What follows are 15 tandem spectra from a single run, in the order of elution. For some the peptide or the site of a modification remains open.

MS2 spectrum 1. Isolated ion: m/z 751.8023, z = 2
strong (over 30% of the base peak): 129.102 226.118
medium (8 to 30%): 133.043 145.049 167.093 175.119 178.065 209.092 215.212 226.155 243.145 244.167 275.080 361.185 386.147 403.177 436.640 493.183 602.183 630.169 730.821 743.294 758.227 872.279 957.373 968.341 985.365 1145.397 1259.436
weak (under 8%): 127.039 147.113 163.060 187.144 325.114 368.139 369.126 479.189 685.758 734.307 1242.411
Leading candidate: C(+57.02)C(+57.02)DH(+57.02)QNLC(+57.02)NKP (low, 45%) or C(+57.02)C(+57.02)D(+57.02)HQNLC(+57.02)NKP (very low, 30%)
Peak labels (top candidate):
  985.365 b7
  133.043 a1
  872.279 b6
  244.167 y2
  758.227 b5
  1145.397 b8
  436.640 b6++
  1259.436 b9
  630.169 b4
  493.183 b7++
  602.183 a4
  226.155 y2-H2O
  968.341 b7-NH3
  743.294 p-NH3++
  957.373 a7
  403.177 int C(+57.02)NK
  685.758 b10-NH3++
  1242.411 b9-NH3

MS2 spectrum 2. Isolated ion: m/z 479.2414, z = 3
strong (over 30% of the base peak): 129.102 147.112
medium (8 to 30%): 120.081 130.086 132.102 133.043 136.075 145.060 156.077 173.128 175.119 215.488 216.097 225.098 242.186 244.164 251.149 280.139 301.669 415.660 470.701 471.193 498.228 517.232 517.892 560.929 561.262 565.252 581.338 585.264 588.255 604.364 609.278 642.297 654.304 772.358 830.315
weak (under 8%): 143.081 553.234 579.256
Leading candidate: KLEDE(+57.02)C(+57.02)SELKK (very low, 15%) or KLE(+57.02)DEC(+57.02)SELKK (very low, 10%) or KLED(+57.02)EC(+57.02)SELKK (very low, 10%)
Peak labels (top candidate):
  129.102 y1-H2O
  147.112 y1
  130.086 y1-NH3
  133.043 imm C(cam)
  604.364 y5
  242.186 b2
  654.304 y10++

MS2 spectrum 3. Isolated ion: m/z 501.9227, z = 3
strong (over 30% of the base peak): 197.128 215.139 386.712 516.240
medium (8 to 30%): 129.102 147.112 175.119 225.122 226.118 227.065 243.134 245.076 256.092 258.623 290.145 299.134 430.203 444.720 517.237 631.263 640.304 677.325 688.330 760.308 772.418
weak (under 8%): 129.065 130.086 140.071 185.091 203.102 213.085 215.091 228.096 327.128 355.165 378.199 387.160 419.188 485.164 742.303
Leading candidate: KIEDH(+57.02)AISYTNR (very low, 15%) or KIE(+57.02)DHAISYTNR (very low, 10%) or KIED(+57.02)HAISYTNR (very low, 10%)
Peak labels (top candidate):
  175.119 y1
  640.304 y5
  688.330 y11++

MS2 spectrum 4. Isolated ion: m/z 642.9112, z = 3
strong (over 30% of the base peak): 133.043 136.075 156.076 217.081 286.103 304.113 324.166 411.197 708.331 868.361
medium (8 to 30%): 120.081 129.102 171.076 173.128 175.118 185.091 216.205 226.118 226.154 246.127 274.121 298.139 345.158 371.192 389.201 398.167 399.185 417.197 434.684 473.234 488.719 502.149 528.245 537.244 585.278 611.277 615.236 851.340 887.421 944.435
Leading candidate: HM(+15.99)C(+57.02)GLC(+57.02)GDYNDDPKND (low, 45%)
Peak labels:
  133.043 imm C(cam)
  136.075 imm Y
  473.234 y4
  615.236 b5
  502.149 b4

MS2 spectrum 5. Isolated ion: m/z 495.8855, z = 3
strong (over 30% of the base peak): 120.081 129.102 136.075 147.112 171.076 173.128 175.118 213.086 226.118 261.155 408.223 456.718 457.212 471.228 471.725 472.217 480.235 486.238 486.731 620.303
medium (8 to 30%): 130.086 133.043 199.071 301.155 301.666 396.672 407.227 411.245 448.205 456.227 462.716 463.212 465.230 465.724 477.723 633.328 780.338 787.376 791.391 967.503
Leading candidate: T(-18.01)DEQHLC(+57.02)PDFNK (very low, 20%) or TD(-18.01)EQHLC(+57.02)PDFNK (very low, 20%)
Peak labels (top candidate):
  129.102 y1-H2O
  120.081 imm F
  620.303 y5
  408.223 y3
  261.155 y2
  171.076 a2
  147.112 y1
  133.043 imm C(cam)
  199.071 b2
  130.086 y1-NH3
  780.338 y6

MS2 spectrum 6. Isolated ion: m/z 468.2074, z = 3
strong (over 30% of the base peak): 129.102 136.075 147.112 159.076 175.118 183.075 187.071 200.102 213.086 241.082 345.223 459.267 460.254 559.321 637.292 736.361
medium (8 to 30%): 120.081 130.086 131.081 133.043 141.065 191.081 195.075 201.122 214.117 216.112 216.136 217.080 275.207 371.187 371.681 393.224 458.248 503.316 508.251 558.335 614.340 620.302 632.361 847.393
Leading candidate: DEQHLC(+57.02)PDFNK (moderate, 70%)
Peak labels:
  129.102 y1-H2O
  147.112 y1
  120.081 imm F
  130.086 y1-NH3
  133.043 imm C(cam)
  217.080 a2
  131.081 y2++
  620.302 y5

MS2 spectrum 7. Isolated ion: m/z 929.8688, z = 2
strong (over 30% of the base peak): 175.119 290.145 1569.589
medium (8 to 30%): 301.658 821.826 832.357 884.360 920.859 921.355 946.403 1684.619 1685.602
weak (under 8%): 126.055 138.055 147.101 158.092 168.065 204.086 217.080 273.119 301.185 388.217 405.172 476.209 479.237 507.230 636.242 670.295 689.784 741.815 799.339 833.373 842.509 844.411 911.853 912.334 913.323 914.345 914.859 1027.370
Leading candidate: SEC(+57.02)SNIAENPVC(+57.02)ADDR and a sodium ion in place of a proton (+21.982 Da), position not fixed by the fragments (high, 90%)
Peak labels:
  290.145 y2
  175.119 y1
  1569.589 b14
  921.355 p-NH3++
  920.859 p-H2O++
  821.826 y14++
  1684.619 b15
  832.357 y7
  946.403 y8
  913.323 b8
  405.172 y3
  689.784 y12-NH3++
  273.119 y2-NH3
  1027.370 b9
  636.242 y5
  158.092 y1-NH3
  741.815 y13++
  476.209 y4
  217.080 b2

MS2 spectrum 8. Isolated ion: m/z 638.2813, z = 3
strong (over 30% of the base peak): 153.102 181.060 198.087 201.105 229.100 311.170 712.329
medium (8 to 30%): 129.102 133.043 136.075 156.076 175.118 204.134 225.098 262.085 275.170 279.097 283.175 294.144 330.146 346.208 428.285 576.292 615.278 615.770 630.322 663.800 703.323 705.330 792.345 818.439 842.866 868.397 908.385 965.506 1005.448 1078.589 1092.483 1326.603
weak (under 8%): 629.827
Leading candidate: PMTC(+57.02)PPHSHYELC(+57.02)QR (very high, 99%)
Peak labels:
  712.329 y11++
  201.105 a2
  229.100 b2
  136.075 imm Y
  615.278 y9++
  842.866 y13++
  868.397 y6
  663.800 y10++
  908.385 b8
  1092.483 y8
  1005.448 y7
  792.345 y12++
  705.330 y5
  133.043 imm C(cam)
  703.323 y11-H2O++
  262.085 int TC(+57.02)
  330.146 b3
  1326.603 y10
  175.118 y1
  576.292 y4
  225.098 int HS

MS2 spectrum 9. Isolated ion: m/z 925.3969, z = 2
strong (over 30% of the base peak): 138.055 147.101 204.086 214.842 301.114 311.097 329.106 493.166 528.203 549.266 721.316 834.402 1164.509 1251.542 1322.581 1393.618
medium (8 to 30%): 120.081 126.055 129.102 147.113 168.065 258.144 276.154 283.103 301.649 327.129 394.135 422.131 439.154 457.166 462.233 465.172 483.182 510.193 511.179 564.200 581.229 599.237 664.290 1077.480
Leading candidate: S(-18.01)DGSQAASSNELGDSWEK (very low, 30%) or SDGS(-18.01)QAASSNELGDSWEK (very low, 30%) or SD(-18.01)GSQAASSNELGDSWEK (very low, 30%)
Peak labels (top candidate):
  1251.542 y11
  1322.581 y12
  311.097 b4-H2O
  549.266 y4
  721.316 y6
  301.114 a4
  1393.618 y13
  329.106 b4
  834.402 y7
  1164.509 y10
  528.203 b6
  439.154 b5-H2O
  510.193 b6-H2O
  511.179 b6-NH3
  599.237 b7
  147.113 y1
  581.229 b7-H2O
  457.166 b5
  462.233 y3
  129.102 y1-H2O
  664.290 y5
  276.154 y2
  258.144 y2-H2O
  1077.480 y9

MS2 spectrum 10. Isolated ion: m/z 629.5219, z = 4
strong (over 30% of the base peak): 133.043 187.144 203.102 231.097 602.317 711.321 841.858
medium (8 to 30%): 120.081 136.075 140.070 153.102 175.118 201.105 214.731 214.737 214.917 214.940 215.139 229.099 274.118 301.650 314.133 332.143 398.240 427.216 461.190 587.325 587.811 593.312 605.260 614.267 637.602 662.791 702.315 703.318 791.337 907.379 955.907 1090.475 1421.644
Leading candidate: TETLC(+57.02)PMTC(+57.02)PPHS(-18.01)H(+15.99)YELC(+57.02)QR (very low, 30%) or TETLC(+57.02)PMTC(+57.02)PP(+15.99)HS(-18.01)HYELC(+57.02)QR (very low, 5%)
Peak labels (top candidate):
  711.321 y11++
  133.043 imm C(cam)
  203.102 a2
  231.097 b2
  841.858 y13++
  187.144 int TL-CO
  332.143 b3
  314.133 b3-H2O
  955.907 y15++
  605.260 b5
  662.791 y10++
  175.118 y1
  201.105 int PM-CO
  136.075 imm Y
  791.337 y12++
  614.267 y9++
  427.216 b4-H2O
  637.602 y15+++
  907.379 y14++
  229.099 int PM
  215.139 int TL
  1090.475 y8
  702.315 b6
  1421.644 y11

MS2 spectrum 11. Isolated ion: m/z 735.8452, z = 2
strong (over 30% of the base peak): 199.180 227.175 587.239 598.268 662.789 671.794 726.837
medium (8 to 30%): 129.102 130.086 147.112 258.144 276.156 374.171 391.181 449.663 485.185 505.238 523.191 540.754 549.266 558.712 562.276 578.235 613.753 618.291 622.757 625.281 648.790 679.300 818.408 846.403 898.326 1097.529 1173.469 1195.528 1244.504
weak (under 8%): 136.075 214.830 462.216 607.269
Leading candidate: LLAPGQEVYADEK, carrying a calcium ion in place of two protons (+37.947 Da) at an undetermined site (high, 90%)
Peak labels:
  199.180 a2
  227.175 b2
  726.837 p-H2O++
  587.239 y10++
  258.144 y2-H2O
  622.757 y11++
  276.156 y2
  578.235 y10-H2O++
  147.112 y1
  129.102 y1-H2O
  1173.469 y10
  1195.528 b11
  818.408 a8
  130.086 y1-NH3
  846.403 b8
  625.281 y5
  391.181 y3
  1244.504 y11
  613.753 y11-H2O++
  679.300 y12++
  607.269 y5-H2O
  462.216 y4
  136.075 imm Y

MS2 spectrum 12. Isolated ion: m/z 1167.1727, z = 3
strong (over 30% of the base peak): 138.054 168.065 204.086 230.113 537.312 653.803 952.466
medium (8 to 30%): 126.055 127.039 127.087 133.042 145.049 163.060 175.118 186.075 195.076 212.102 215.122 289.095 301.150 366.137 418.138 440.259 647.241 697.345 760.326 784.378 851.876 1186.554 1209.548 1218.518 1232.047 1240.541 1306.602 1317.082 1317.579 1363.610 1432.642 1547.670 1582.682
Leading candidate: TQAGC(+57.02)EITC(+57.02)P(+15.99)VNSHYELC(+57.02)GPPC(+57.02)PASC(+57.02)PPPAR (very low, 25%)
Peak labels:
  230.113 b2
  537.312 y5
  952.466 y9
  653.803 y12++
  301.150 b3
  1363.610 y13
  175.118 y1
  440.259 y4
  1306.602 y12
  697.345 y6
  784.378 y7
  418.138 int AGC(+57.02)E
  289.095 int AGC(+57.02)
  1209.548 y11
  212.102 b2-H2O
  133.042 imm C(cam)
  647.241 b6
  760.326 b7

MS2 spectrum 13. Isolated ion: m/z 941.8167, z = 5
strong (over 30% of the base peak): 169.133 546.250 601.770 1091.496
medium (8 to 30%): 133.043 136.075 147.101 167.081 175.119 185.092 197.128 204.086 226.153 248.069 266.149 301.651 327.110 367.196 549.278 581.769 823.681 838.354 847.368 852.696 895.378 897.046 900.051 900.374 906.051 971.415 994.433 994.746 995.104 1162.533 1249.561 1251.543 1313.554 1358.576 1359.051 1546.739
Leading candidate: KPDFC(+57.02)PLQC(+57.02)PAHSHYQLC(+57.02)GD(+57.02)SC(+57.02)PVSC(+57.02)PSLSAPVGC(+57.02)ETIC(+57.02)R (very low, 10%) or KPDFC(+57.02)PLQC(+57.02)PAH(+57.02)SHYQLC(+57.02)GDSC(+57.02)PVSC(+57.02)PSLSAPVGC(+57.02)ETIC(+57.02)R (very low, 10%) or KPDFC(+57.02)PLQC(+57.02)PAHSH(+57.02)YQLC(+57.02)GDSC(+57.02)PVSC(+57.02)PSLSAPVGC(+57.02)ETIC(+57.02)R (very low, 10%) or KPD(+57.02)FC(+57.02)PLQC(+57.02)PAHSHYQLC(+57.02)GDSC(+57.02)PVSC(+57.02)PSLSAPVGC(+57.02)ETIC(+57.02)R (very low, 10%)
Peak labels (top candidate):
  1091.496 y9
  169.133 int PV-CO
  546.250 y9++
  895.378 y7
  133.043 imm C(cam)
  1249.561 y11
  906.051 b22+++
  1162.533 y10
  197.128 int PV
  994.433 y8
  248.069 int SC(+57.02)
  167.081 int PS-H2O
  185.092 int PS
  136.075 imm Y
  971.415 b24+++
  838.354 y6
  549.278 y4
  1358.576 b22++
  1546.739 y14
  175.119 y1
  226.153 b2
  1313.554 y23++
  823.681 b20+++
  852.696 b21+++
  581.769 y10++

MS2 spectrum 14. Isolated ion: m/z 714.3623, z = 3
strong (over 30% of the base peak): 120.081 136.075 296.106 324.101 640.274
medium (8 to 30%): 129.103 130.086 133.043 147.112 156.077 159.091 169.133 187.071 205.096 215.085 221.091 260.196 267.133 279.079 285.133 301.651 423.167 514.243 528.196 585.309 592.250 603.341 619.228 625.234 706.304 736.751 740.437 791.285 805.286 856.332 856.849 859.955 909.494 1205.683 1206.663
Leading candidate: C(+57.02)YVTQFHPPHIEIQMLK (high, 85%)
Peak labels:
  296.106 a2
  136.075 imm Y
  324.101 b2
  120.081 imm F
  1205.683 y10
  603.341 y10++
  147.112 y1
  133.043 a1
  859.955 y14++
  130.086 y1-NH3
  423.167 b3
  129.103 y1-H2O
  909.494 y15++
  285.133 int FH
  514.243 int TQFH
  260.196 y2

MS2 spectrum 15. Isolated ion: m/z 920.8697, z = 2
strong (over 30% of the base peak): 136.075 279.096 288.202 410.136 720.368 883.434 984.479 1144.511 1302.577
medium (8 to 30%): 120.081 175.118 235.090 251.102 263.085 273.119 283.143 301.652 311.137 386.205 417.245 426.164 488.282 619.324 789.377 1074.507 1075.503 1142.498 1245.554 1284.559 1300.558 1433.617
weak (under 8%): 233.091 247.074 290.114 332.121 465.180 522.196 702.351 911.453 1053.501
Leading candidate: YDMM(+15.99)GT(-18.01)C(+57.02)TYTMAELR (very low, 25%) or YD(-18.01)MM(+15.99)GTC(+57.02)TYTMAELR (very low, 25%)
Peak labels (top candidate):
  279.096 b2
  136.075 imm Y
  410.136 b3
  984.479 y8
  1144.511 y9
  883.434 y7
  288.202 y2
  720.368 y6
  175.118 y1
  488.282 y4
  251.102 a2
  619.324 y5
  1284.559 y11
  417.245 y3
  247.074 int DM
  702.351 y6-H2O

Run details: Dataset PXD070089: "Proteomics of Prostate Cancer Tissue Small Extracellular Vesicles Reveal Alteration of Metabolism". organism=Mus musculus. sEVs isolated by ultracentrifugation with an iodixanol cushion; urea lysis, reduction and alkylation, acetone precipitation, trypsin digestion, C18 desalting; label-free LC-MS/MS on a Q Exactive HF. Sample conditions: material: prostate tissue small extracellular vesicles; extract: ultracentrifugation with iodixanol density cushion. Protein cleavage by trypsin. Fragmentation was carried out by HCD, with Q Exactive HF as the instrument.